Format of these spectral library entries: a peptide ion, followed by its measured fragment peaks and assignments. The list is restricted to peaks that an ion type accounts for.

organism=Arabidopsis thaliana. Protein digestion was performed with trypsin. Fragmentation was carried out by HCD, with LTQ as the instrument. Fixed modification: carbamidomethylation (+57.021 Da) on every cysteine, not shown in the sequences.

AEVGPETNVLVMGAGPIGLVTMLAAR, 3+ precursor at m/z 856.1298
104.053 / 35 imm. M
173.092 / 14 a2
175.119 / 17 y1
201.086 / 40 b2
246.156 / 19 y2
268.164 / 24 internal GPI
317.193 / 18 y3
381.248 / 13 internal PIGL
430.276 / 17 y4
561.318 / 23 y5
571.340 / 50 y11++
599.850 / 13 y12++
600.355 / 16 y12++ M+1
662.364 / 64 y6
761.432 / 64 y7
874.517 / 27 y8
897.427 / 29 b9
931.535 / 100 y9
1010.507 / 33 b10
1109.585 / 27 b11
1141.671 / 62 y11
1198.692 / 49 y12
1326.749 / 24 y14
Estimated confidence: 99%

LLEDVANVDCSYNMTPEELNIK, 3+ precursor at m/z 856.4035
104.053 / 16 imm. M
129.102 / 13 y1-H2O
130.086 / 8 y1-NH3
133.043 / 9 imm. C(cam)
136.076 / 77 imm. Y
147.113 / 18 y1
171.113 / 8 internal VA
186.087 / 7 internal AN
199.108 / 8 internal TP
199.180 / 41 a2
227.101 / 9 internal PE
227.175 / 31 b2
228.135 / 6 internal LN
260.197 / 8 y2
276.065 / 6 internal DC
278.113 / 11 internal YN
344.146 / 8 internal EDV
356.145 / 14 internal PEE
356.219 / 7 b3
358.160 / 9 internal LED
374.240 / 17 y3
421.734 / 43 y7++
457.231 / 9 internal LEDV
469.228 / 8 internal PEEL
471.245 / 15 b4
472.256 / 11 y8++
487.322 / 14 y4
542.320 / 9 a5
570.315 / 14 b5
583.268 / 13 internal PEELN
616.371 / 12 y5
641.353 / 10 b6
696.357 / 12 internal PEELNI
745.409 / 7 y6
755.399 / 13 b7
837.434 / 6 b8-NH3
842.462 / 100 y7
854.460 / 14 b8
943.511 / 34 y8
1074.553 / 13 y9
1188.595 / 15 y10
Estimated confidence: 99%

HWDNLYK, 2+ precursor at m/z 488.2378
110.071 / 100 imm. H
129.102 / 66 y1-H2O
130.086 / 51 y1-NH3
136.076 / 93 imm. Y
147.112 / 81 y1
296.148 / 14 a2
310.176 / 42 y2
324.143 / 16 b2
343.158 / 9 internal DNL
537.305 / 24 y4
553.216 / 25 b4
666.297 / 31 b5
838.406 / 16 y6
Estimated confidence: 99%

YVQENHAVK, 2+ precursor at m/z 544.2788
101.071 / 12 imm. Q
110.071 / 20 imm. H
129.102 / 68 y1-H2O
130.086 / 42 y1-NH3
136.075 / 59 imm. Y
147.113 / 100 y1
235.144 / 55 a2
246.180 / 27 y2
263.139 / 10 b2
317.218 / 13 y3
404.701 / 11 y7-NH3++
697.364 / 7 y6
808.395 / 10 y7-NH3
825.420 / 15 y7
Estimated confidence: 98%